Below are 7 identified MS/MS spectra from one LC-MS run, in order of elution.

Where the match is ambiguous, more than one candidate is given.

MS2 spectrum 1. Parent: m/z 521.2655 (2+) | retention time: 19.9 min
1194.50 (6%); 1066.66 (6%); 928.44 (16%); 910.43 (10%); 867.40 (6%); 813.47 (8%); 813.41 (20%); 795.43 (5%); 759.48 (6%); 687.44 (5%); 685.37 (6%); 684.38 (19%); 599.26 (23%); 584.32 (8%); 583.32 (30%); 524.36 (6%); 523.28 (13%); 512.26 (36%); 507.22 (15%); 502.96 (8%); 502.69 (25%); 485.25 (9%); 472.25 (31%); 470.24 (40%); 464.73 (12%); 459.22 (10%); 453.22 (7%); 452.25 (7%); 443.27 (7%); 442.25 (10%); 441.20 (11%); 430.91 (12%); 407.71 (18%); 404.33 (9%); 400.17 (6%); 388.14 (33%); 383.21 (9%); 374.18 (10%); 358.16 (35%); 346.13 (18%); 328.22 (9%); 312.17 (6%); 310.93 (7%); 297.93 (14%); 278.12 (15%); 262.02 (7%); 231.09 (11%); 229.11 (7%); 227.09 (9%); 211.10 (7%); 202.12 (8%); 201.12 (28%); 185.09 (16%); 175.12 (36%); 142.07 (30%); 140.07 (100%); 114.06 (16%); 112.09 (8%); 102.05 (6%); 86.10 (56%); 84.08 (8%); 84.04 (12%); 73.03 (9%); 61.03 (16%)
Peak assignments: y1+ +R (175.12), y2+ +H (312.17), y3+ +A (383.21), y4+ +S (470.24), y5+ +L (583.32), y6+ +T (684.38), y7+ +E (813.41), y8+ +D (928.44), y8++ (464.73), b2+ +LD (229.11), b3+ +E (358.16), b4+ +T (459.22), b8+ (867.40), y4-NH3+ (453.22), y8-H2O+ (910.43), b2-H2O+ (211.10), b4-H2O+ (441.20), a2+ (201.12), p-H2O++ (512.26), immonium E-H2O (84.04), immonium L/I (86.10), immonium E (102.05), immonium R-NH3 (112.09)
Best candidate: LDETLSAHR
Conf.: 0.90
Cleavages seen: 8 of 8 | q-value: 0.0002 | Protein: Sucrose synthase (L484_019552, W9S3U8) | Precursor neutral mass: 1040.516 Da

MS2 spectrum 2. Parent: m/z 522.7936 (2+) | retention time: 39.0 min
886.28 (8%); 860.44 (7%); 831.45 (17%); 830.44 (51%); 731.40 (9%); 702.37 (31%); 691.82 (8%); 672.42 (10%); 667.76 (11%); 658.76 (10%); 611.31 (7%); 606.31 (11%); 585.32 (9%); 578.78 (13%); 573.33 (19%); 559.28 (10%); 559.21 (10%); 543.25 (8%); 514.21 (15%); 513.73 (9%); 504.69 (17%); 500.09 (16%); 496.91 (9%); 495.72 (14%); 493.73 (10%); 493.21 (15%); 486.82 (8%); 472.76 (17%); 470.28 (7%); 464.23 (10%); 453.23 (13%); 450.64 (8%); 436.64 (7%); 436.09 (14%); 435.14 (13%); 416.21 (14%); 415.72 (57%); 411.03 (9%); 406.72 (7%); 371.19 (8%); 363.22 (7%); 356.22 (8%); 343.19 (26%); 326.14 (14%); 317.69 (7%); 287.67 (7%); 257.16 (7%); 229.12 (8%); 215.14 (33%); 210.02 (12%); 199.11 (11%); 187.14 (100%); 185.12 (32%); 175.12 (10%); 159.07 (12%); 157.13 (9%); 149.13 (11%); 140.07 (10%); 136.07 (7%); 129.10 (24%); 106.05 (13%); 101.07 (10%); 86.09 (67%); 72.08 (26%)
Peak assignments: y1+ +R (175.12), y5+ (573.33), y6+ +E (702.37), y7+ +Q (830.44), y7++ (415.72), b2+ +TI (215.14), b3+ +Q (343.19), b5+ +EI (585.32), y7-H2O++ (406.72), a2+ (187.14), IQE internal (371.19), immonium V (72.08), immonium L/I (86.09), immonium Q (101.07)
Best candidate: TIQEIVGER
Conf.: 0.90
Cleavages seen: 5 of 8 | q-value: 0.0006 | Protein: Beta-glucosidase 44 (L484_017397, W9R530) | Precursor neutral mass: 1043.573 Da

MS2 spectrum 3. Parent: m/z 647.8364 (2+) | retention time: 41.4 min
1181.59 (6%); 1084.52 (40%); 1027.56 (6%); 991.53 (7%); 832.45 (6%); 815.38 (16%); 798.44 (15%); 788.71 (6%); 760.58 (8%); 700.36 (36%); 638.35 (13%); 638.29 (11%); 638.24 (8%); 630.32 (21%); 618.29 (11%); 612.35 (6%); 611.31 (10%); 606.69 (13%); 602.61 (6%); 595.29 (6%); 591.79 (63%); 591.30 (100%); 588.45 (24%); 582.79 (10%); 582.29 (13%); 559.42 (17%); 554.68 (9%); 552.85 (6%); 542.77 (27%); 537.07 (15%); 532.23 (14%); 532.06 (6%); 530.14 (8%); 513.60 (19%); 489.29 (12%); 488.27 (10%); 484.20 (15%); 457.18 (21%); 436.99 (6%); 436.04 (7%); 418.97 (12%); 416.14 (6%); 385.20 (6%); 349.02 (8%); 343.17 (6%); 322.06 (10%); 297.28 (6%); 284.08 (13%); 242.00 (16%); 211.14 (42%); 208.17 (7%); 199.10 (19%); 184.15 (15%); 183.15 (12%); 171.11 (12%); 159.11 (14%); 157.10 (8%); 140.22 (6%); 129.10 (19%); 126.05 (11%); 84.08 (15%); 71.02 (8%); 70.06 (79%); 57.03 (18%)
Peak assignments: y4+ (488.27), y6+ +PD (700.36), y7+ +D (815.38), y10+ +PTA (1084.52), y10++ (542.77), y11+ +P (1181.59), y11++ (591.30), b2+ +IP (211.14), y11-H2O++ (582.29), y11-NH3++ (582.79), a2+ (183.15), immonium P (70.06)
Best candidate: IPPTADPDALER
Conf.: 0.90
Cleavages seen: 5 of 11 | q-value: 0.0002 | Protein: Peptidase M20 dimerisation domain-containing protein (L484_002939, W9R3V0) | Precursor neutral mass: 1293.658 Da

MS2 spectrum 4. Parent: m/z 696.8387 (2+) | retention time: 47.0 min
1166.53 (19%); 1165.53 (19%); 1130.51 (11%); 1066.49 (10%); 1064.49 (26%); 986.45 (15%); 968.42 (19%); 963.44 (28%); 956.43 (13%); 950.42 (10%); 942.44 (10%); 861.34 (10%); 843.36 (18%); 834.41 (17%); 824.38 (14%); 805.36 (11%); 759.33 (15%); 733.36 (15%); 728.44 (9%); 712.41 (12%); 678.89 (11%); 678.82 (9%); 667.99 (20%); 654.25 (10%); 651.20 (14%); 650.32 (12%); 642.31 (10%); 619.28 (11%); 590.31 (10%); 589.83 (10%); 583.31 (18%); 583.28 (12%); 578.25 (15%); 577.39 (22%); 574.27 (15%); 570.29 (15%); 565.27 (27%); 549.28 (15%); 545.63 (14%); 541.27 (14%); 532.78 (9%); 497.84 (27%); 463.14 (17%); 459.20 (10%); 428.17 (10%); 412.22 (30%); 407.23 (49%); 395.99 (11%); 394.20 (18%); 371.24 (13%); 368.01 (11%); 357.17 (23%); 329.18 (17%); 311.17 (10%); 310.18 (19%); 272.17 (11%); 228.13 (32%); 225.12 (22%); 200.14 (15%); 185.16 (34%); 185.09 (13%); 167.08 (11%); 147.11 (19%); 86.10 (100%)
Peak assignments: y1+ +K (147.11), y2+ +Y (310.18), y3+ +P (407.23), y4+ +Y (570.29), y5+ +Y (733.36), y6+ +T (834.41), y7+ +E (963.44), y8+ +T (1064.49), y9+ +T (1165.53), y9++ (583.28), b3+ +GGI (228.13), b4+ +T (329.18), b9+ (986.45), y9-H2O++ (574.27), b4-H2O+ (311.17), b5-H2O+ (412.22), b6-H2O+ (541.27), b7-H2O+ (642.31), b8-H2O+ (805.36), b9-H2O+ (968.42), a3+ (200.14), immonium L/I (86.10), y9+ isotope (1166.53)
Best candidate: GGITTETYYPYK
Conf.: 0.99
Cleavages seen: 9 of 11 | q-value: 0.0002 | Protein: Vignain (L484_018940, W9RJW0) | Precursor neutral mass: 1391.663 Da

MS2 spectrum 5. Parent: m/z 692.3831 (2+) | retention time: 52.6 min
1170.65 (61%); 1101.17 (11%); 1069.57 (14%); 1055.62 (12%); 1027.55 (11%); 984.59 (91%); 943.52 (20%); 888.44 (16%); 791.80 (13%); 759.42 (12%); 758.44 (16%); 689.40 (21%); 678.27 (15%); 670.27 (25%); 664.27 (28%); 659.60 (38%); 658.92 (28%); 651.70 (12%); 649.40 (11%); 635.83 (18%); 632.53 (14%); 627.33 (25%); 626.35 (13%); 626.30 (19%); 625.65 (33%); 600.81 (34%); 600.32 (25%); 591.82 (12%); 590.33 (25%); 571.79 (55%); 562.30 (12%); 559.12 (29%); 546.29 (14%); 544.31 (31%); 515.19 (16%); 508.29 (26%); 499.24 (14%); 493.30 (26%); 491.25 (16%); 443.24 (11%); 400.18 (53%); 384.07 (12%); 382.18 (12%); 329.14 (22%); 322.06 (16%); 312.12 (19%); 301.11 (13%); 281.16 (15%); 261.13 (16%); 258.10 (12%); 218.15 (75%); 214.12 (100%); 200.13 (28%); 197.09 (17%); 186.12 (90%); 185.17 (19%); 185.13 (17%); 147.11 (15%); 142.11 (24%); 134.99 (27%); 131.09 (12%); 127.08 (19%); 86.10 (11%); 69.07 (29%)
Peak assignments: y5+ (491.25), y6+ +V (590.33), y7+ +V (689.40), y10+ +PVV (984.59), y11+ +A (1055.62), y12+ +D (1170.65), b2+ +NV (214.12), b3+ +D (329.14), b4+ +A (400.18), y13-H2O++ (626.35), b3-NH3+ (312.12), b4-H2O+ (382.18), a2+ (186.12)
Best candidate: NVDAPVVVVTGASR
Conf.: 0.90
Cleavages seen: 6 of 13 | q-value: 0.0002 | Protein: 3-oxoacyl-[acyl-carrier-protein] reductase (L484_006908, W9RYU2) | Precursor neutral mass: 1382.752 Da

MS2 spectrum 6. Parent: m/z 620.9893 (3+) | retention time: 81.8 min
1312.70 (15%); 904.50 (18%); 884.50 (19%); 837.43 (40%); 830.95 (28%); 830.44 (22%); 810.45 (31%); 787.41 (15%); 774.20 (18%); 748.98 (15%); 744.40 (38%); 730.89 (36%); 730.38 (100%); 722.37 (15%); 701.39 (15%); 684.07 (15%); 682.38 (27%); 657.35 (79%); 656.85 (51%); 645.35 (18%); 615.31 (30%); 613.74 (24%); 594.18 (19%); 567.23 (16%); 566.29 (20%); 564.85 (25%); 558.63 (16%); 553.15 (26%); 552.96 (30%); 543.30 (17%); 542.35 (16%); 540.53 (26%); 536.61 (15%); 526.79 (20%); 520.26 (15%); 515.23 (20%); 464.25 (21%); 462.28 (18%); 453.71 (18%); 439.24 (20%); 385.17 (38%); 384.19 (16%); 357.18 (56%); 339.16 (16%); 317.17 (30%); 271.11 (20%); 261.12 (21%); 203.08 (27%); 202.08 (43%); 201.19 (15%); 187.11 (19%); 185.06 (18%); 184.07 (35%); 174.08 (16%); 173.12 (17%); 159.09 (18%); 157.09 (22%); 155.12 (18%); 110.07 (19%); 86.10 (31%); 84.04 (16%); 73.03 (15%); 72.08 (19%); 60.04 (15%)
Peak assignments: y6+ (682.38), y7+ +Q (810.45), y8++ +L (462.28), y9++ +E (526.79), y11+ +PY (1312.70), y11++ (656.85), y12++ +F (730.38), y14++ +SL (830.44), b2+ +SN (202.08), b2-H2O+ (184.07), b2-NH3+ (185.06), b3-H2O+ (271.11), b4-H2O+ (384.19), b4-NH3+ (385.17), a1+ (60.04), a3+ (261.12), p-NH3+++ (615.31), QEV internal (357.18), immonium V (72.08), immonium E-H2O (84.04), immonium L/I (86.10), immonium H (110.07), y11++ isotope (657.35)
Best candidate: SNSLFPYELQEVVHAK
Conf.: 0.90
Cleavages seen: 7 of 15 | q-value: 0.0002 | Protein: Cysteine proteinase inhibitor (L484_024003, W9RNY7) | Precursor neutral mass: 1859.946 Da

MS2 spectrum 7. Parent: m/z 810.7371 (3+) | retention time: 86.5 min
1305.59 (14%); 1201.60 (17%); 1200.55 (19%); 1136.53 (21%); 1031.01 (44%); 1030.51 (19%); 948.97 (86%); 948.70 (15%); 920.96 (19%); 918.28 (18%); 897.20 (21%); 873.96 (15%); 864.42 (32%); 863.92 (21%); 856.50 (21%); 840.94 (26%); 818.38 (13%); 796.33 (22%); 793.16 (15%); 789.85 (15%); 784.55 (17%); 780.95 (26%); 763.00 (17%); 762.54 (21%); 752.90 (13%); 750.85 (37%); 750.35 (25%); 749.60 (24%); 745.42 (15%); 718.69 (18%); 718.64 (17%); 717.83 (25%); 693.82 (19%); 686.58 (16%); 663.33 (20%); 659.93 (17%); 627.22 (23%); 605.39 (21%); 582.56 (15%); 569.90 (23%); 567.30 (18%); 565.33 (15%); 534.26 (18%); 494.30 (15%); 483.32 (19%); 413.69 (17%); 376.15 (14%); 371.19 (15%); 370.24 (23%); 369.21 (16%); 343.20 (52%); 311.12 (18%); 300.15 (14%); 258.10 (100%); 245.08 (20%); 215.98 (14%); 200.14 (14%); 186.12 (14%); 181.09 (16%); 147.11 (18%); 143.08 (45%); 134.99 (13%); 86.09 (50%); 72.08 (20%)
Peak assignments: y11+ (1200.55), y13++ +AD (693.82), y14++ +L (750.35), y16++ +NI (863.92), y18++ +GL (948.97), y19++ +Y (1030.51), b2+ +AA (143.08), b3+ +D (258.10), b4+ +L (371.19), b5+ +Y (534.26), a4+ (343.20), immonium V (72.08), immonium L/I (86.09), y16++ isotope (864.42), y19++ isotope (1031.01)
Best candidate: AADLYGLNILADGIHDDSSNVTR
Conf.: 0.90
Cleavages seen: 8 of 22 | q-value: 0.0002 | Protein: Arogenate dehydratase (L484_008978, W9R3D1) | Precursor neutral mass: 2429.189 Da

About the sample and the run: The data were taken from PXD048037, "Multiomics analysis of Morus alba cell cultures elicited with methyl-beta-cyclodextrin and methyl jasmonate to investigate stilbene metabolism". Sample species: Morus alba. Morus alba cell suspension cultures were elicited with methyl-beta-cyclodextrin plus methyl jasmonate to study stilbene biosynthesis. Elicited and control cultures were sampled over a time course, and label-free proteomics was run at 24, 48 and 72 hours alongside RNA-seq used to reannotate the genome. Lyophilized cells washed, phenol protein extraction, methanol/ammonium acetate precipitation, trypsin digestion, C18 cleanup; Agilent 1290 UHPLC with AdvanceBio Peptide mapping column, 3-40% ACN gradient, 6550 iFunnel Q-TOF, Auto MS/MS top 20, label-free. Sample conditions: material: suspension culture cells; extract: total protein, phenol extraction, tryptic digest. Digestion: trypsin. MS instrument: 6550 iFunnel Q-TOF LC/MS | fragmentation: CID.